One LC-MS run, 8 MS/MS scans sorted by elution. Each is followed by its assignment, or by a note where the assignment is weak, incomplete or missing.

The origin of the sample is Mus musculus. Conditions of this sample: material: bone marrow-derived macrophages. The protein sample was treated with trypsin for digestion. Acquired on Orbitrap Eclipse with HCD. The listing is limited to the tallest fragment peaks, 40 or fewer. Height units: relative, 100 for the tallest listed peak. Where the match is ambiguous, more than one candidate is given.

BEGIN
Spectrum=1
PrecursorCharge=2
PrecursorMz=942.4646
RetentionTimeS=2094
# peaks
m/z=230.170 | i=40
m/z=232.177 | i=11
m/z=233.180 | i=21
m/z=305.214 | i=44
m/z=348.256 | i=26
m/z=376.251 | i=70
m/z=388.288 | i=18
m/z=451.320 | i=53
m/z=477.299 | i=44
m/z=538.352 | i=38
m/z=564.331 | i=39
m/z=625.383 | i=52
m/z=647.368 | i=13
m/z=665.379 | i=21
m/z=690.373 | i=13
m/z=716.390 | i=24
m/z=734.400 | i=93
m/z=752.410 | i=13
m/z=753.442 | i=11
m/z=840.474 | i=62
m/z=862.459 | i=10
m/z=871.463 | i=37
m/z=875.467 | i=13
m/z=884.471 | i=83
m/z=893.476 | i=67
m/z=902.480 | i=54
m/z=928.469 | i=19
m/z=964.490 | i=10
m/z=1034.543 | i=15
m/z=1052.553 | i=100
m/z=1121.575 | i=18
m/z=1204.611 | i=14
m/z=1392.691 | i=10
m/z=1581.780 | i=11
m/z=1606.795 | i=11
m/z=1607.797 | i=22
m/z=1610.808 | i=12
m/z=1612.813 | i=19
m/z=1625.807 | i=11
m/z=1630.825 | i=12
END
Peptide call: [TMTpro]-ATSTSPN[Deamidated]S[Phospho]QSSK[TMTpro]
Chance of being right: 90%
Calculated mass: 1882.9170 Da
Matched intensity: 50%
Bond coverage: 10 of 11
Source protein: Protein PRRC2C (Prrc2c, Q3TLH4)
Protein's organism: Mus musculus
Order taken from the database: P6-N7
Fragment annotation: 305.214 (cleaved tag) | 348.256 (a1) | 376.251 (b1) | 451.320 (y1) | 477.299 (b2) | 538.352 (y2) | 564.331 (b3) | 625.383 (y3) | 647.368 (b4-H2O) | 665.379 (b4) | 734.400 (b5-H2O) | 752.410 (b5) | 753.442 (y4) | 893.476 (parent-H3PO4 2+) | 964.490 (b7) | 1034.543 (y7-H3PO4) | 1121.575 (y8-H3PO4)

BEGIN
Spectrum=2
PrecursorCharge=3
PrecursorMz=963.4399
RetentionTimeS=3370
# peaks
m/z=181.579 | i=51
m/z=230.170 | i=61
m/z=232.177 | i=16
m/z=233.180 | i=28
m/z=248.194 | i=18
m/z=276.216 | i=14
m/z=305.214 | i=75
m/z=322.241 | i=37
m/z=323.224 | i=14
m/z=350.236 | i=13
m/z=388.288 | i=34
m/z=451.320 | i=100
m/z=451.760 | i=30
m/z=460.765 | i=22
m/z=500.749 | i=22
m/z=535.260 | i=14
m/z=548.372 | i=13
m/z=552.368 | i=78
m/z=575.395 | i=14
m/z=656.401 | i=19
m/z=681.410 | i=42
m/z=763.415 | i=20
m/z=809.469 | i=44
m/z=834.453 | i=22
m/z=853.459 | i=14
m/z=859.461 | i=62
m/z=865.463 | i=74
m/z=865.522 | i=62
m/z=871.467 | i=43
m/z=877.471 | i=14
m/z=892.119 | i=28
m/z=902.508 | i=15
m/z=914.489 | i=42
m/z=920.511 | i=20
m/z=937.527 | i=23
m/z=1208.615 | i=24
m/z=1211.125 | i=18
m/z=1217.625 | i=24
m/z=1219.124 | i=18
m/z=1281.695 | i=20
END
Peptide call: [TMTpro]-RRS[Phospho]TDS[Phospho]SSS[Phospho]VSGSLQQETK[TMTpro]
Chance of being right: 20%
Other candidates: [TMTpro]-RRS[Phospho]TDS[Phospho]SS[Phospho]SVSGSLQQETK[TMTpro] (confidence 20%); [TMTpro]-RRS[Phospho]TDS[Phospho]S[Phospho]SSVSGSLQQETK[TMTpro] (confidence 15%); [TMTpro]-RRST[Phospho]DS[Phospho]SSS[Phospho]VSGSLQQETK[TMTpro] (confidence 5%); other (confidence 40%)
Fragment annotation (best match): 305.214 (cleaved tag) | 451.320 (y1) | 451.760 (b5-H3PO4 2+) | 500.749 (b5 2+) | 535.260 (b6-H3PO4 2+) | 552.368 (y2) | 681.410 (y3) | 809.469 (y4) | 902.508 (b5-H3PO4) | 937.527 (y5) | 1281.695 (y9)

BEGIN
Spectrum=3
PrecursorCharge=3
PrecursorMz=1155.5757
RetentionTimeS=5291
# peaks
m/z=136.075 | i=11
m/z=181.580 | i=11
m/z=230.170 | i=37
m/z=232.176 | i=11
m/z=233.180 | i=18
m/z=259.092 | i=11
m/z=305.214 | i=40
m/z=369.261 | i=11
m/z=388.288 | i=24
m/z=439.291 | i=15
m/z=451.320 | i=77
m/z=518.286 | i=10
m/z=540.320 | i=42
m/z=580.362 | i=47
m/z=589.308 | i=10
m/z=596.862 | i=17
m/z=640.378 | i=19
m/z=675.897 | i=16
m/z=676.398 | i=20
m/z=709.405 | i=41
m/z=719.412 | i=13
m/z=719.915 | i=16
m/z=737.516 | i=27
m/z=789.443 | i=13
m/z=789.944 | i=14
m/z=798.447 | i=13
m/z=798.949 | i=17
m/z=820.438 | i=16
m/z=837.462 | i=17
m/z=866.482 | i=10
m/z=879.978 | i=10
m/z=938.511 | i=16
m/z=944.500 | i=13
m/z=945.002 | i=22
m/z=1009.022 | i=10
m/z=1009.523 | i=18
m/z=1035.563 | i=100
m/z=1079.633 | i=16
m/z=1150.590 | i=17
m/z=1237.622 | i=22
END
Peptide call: [TMTpro]-K[TMTpro]AS[Phospho]SDLSASTGYEEISDPTQEEK[TMTpro]
Chance of being right: 90%
Other candidates: [TMTpro]-K[TMTpro]ASS[Phospho]DLSASTGYEEISDPTQEEK[TMTpro] (confidence 10%)
Calculated mass: 3463.7065 Da
Matched intensity: 85%
Bond coverage: 10 of 22
Source protein: SH3 and PX domain-containing protein 2B (Sh3pxd2b, A2AAY5)
Protein's organism: Mus musculus
Order taken from the database: A2-D5, L6-I15
Fragment annotation (best match): 136.075 (imm(Y)) | 259.092 (internal EE) | 305.214 (cleaved tag) | 369.261 (b1 2+) | 439.291 (b3-H3PO4 2+) | 451.320 (y1) | 518.286 (y6 2+) | 540.320 (b5-H3PO4 2+) | 580.362 (y2) | 589.308 (b5 2+) | 596.862 (b6-H3PO4 2+) | 640.378 (b7-H3PO4 2+) | 675.897 (b8-H3PO4 2+) | 676.398 (b8-H3PO4 2+ isotope) | 709.405 (y3) | 719.412 (b9-H3PO4 2+) | 719.915 (b9-H3PO4 2+ isotope) | 737.516 (b1) | 798.447 (b11-H3PO4 2+) | 798.949 (b11-H3PO4 2+ isotope) | 820.438 (y4-NH3) | 837.462 (y4) | 879.978 (b12-H3PO4 2+) | 938.511 (y5) | 944.500 (b13-H3PO4 2+) | 945.002 (b13-H3PO4 2+ isotope) | 1009.022 (b14-H3PO4 2+) | 1009.523 (b14-H3PO4 2+ isotope) | 1035.563 (y6) | 1079.633 (b5-H3PO4) | 1150.590 (y7) | 1237.622 (y8)

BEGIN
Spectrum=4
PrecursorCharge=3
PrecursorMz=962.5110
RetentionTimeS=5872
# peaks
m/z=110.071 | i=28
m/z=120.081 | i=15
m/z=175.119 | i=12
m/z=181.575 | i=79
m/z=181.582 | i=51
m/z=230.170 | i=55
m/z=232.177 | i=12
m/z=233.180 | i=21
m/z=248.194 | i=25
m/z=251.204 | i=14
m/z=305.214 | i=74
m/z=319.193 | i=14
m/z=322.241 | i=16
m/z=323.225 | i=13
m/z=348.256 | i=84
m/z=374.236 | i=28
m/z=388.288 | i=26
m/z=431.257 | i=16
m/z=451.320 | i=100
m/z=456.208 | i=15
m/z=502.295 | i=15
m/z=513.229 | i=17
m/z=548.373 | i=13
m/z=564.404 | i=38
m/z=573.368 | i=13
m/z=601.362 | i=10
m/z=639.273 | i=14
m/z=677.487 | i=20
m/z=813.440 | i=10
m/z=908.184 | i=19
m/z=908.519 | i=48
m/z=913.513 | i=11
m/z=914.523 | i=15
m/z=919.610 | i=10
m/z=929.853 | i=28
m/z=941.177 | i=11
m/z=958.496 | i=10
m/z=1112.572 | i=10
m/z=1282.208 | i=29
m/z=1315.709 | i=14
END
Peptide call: [TMTpro]-S[Phospho]QVM[Oxidation]EVGGDK[TMTpro]DDEIILK[TMTpro] isolated at M+1
Chance of being right: 90%
Calculated mass: 2883.5122 Da
Matched intensity: 25%
Bond coverage: 4 of 16
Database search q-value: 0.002
Source protein: MKI67 FHA domain-interacting nucleolar phosphoprotein (Nifk, Q91VE6)
Protein's organism: Mus musculus
Order taken from the database: S1-D12, E13-I14
Fragment annotation: 305.214 (cleaved tag) | 451.320 (y1) | 502.295 (b2-H3PO4) | 564.404 (y2) | 601.362 (b3-H3PO4) | 677.487 (y3) | 919.610 (y5)

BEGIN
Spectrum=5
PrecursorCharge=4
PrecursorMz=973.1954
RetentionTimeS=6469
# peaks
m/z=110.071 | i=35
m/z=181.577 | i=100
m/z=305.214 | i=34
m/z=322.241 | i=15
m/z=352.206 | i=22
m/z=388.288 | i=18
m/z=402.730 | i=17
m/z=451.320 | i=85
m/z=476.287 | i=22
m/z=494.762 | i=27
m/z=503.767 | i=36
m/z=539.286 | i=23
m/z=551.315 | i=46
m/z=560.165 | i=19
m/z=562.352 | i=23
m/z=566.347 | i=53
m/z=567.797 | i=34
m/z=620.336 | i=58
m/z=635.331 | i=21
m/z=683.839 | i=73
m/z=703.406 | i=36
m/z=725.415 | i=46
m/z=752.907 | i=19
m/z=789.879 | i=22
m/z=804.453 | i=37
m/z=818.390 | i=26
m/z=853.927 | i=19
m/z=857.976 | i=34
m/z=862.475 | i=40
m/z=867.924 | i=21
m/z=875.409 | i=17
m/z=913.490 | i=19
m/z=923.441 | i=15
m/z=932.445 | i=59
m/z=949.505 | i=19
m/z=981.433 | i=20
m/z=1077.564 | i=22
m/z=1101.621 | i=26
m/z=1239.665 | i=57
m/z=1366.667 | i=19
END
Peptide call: [TMTpro]-SLGYHSGAGYS[Phospho]PDGVEPIS[Phospho]PVSS[Phospho]PSLTHDK[TMTpro]
Chance of being right: 70%
Other candidates: [TMTpro]-SLGYHSGAGYS[Phospho]PDGVEPISPVS[Phospho]S[Phospho]PSLTHDK[TMTpro] (confidence 15%); [TMTpro]-SLGYHSGAGYS[Phospho]PDGVEPIS[Phospho]PVS[Phospho]SPSLTHDK[TMTpro] (confidence 15%)
Source protein: Nuclear receptor corepressor 2 (Ncor2, Q9WU42)
Protein's organism: Mus musculus
Fragment annotation (best match): 110.071 (imm(H)) | 305.214 (cleaved tag) | 352.206 (y3 2+) | 402.730 (y4 2+) | 451.320 (y1) | 494.762 (b7-H2O 2+) | 503.767 (b7 2+) | 539.286 (b8 2+) | 551.315 (y7 2+) | 562.352 (b3) | 566.347 (y2) | 567.797 (b9 2+) | 683.839 (b11-H3PO4 2+) | 703.406 (y3) | 725.415 (b4) | 789.879 (b13-H3PO4 2+) | 804.453 (y4) | 818.390 (b14-H3PO4 2+) | 862.475 (b5) | 867.924 (b15-H3PO4 2+) | 932.445 (b16-H3PO4 2+) | 949.505 (b6) | 981.433 (b16 2+) | 1077.564 (b8) | 1101.621 (y7) | 1366.667 (b11-H3PO4)

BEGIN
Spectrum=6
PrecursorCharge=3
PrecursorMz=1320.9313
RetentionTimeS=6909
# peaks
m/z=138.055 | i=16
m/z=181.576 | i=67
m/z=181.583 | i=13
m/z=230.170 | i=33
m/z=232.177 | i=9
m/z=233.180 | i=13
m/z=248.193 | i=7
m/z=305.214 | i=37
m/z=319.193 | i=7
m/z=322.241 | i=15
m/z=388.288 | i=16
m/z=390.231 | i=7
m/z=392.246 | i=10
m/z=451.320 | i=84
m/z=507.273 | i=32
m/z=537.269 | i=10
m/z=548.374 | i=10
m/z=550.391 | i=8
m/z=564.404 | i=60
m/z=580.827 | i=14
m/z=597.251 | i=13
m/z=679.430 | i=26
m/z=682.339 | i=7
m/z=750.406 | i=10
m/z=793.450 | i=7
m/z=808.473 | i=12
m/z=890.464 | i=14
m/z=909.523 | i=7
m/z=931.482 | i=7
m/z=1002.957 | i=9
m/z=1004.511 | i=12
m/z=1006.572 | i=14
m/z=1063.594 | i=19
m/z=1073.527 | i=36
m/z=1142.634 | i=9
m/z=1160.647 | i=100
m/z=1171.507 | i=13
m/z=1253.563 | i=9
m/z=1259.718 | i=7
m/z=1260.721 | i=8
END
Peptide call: [TMTpro]-SDSRAS[Phospho]NS[Phospho]PEQSSC[Carbamidomethyl]LEGLDSEVPGPTEDLK[TMTpro] isolated at M+1
Chance of being right: 55%
Other candidates: [TMTpro]-SDS[Phospho]RASNS[Phospho]PEQSSC[Carbamidomethyl]LEGLDSEVPGPTEDLK[TMTpro] isolated at M+1 (confidence 5%); [TMTpro]-SDSRASNS[Phospho]PEQSSC[Carbamidomethyl]LEGLDS[Phospho]EVPGPTEDLK[TMTpro] isolated at M+1 (confidence 5%); [TMTpro]-SDSRAS[Phospho]NSPEQSSC[Carbamidomethyl]LEGLDS[Phospho]EVPGPTEDLK[TMTpro] isolated at M+1 (confidence 5%); other (confidence 30%)
Fragment annotation (best match): 305.214 (cleaved tag) | 392.246 (b1) | 451.320 (y1) | 507.273 (b2) | 564.404 (y2) | 580.827 (y8 2+) | 597.251 (internal PGPTED) | 679.430 (y3) | 750.406 (b4) | 808.473 (y4) | 890.464 (b6-H3PO4) | 909.523 (y5) | 1004.511 (b7-H3PO4) | 1006.572 (y6) | 1063.594 (y7) | 1073.527 (y17-NH3 2+) | 1142.634 (y8-H2O) | 1160.647 (y8) | 1171.507 (b8-H3PO4) | 1259.718 (y9) | 1260.721 (y9 isotope)

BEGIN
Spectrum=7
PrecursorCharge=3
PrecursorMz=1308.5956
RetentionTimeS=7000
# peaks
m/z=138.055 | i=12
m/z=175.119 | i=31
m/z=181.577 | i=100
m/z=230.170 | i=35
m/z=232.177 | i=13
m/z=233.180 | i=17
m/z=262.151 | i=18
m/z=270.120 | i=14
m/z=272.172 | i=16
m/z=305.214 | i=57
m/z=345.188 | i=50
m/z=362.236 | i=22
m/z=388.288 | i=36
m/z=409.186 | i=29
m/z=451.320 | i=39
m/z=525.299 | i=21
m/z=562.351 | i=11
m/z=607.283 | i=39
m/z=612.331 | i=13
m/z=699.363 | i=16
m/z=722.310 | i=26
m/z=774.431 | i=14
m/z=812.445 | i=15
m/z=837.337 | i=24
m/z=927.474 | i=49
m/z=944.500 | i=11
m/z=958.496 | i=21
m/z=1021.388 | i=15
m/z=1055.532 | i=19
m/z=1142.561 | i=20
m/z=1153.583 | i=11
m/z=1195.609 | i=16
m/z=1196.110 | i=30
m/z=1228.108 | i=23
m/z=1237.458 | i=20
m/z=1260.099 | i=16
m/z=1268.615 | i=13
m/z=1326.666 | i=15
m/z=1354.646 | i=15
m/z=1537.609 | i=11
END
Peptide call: [TMTpro]-GYSSLDQSPDEK[TMTpro]PLVALDTDS[Phospho]DDDFDM[Oxidation]SR isolated at M+1
Chance of being right: 60%
Other candidates: [TMTpro]-GYSSLDQSPDEK[TMTpro]PLVALDT[Phospho]DSDDDFDM[Oxidation]SR isolated at M+1 (confidence 30%)
Source protein: Protein FAM219A (Fam219a, Q9D772)
Protein's organism: Mus musculus
Fragment annotation (best match): 175.119 (y1) | 262.151 (y2) | 305.214 (cleaved tag) | 345.188 (y3-CH4SO) | 362.236 (b1) | 409.186 (y3) | 525.299 (b2) | 607.283 (y5-CH4SO) | 612.331 (b3) | 699.363 (b4) | 722.310 (y6-CH4SO) | 774.431 (internal PDEK[TMTpro]) | 812.445 (b5) | 837.337 (y7-CH4SO) | 927.474 (b6) | 958.496 (b12 2+) | 1055.532 (b7) | 1142.561 (b8) | 1354.646 (b10)

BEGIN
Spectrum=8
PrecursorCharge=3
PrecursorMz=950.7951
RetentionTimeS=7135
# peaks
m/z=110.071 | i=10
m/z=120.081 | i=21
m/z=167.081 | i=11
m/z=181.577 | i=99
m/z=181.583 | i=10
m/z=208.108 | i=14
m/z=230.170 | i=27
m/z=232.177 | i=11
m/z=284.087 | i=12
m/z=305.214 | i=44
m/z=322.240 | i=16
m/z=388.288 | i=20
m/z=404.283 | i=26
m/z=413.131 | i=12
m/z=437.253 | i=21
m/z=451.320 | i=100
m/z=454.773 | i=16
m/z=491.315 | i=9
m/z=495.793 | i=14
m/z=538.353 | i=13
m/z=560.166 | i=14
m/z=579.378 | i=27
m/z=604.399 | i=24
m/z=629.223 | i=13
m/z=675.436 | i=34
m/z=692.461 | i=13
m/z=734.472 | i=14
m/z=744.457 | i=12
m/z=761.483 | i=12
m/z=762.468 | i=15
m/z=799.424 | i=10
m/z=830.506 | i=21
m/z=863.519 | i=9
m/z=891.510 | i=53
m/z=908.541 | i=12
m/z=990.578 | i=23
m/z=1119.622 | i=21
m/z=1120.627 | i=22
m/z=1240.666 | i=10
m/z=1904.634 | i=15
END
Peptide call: [TMTpro]-VSIASEVESTASS[Phospho]PSSSS[Phospho]LQK[TMTpro] isolated at M+1
Chance of being right: 30%
Other candidates: [TMTpro]-VSIASEVESTASSPS[Phospho]SSS[Phospho]LQK[TMTpro] isolated at M+1 (confidence 10%); [TMTpro]-VSIASEVESTAS[Phospho]SPSSSS[Phospho]LQK[TMTpro] isolated at M+1 (confidence 10%); [TMTpro]-VSIASEVES[Phospho]TASSPSSSS[Phospho]LQK[TMTpro] isolated at M+1 (confidence 10%); other (confidence 40%)
Fragment annotation (best match): 305.214 (cleaved tag) | 404.283 (b1) | 451.320 (y1) | 491.315 (b2) | 579.378 (y2) | 604.399 (b3) | 675.436 (b4) | 692.461 (y3) | 734.472 (a5) | 744.457 (b5-H2O) | 761.483 (y4-H3PO4) | 762.468 (b5) | 863.519 (a6) | 891.510 (b6) | 990.578 (b7) | 1119.622 (b8) | 1120.627 (b8 isotope)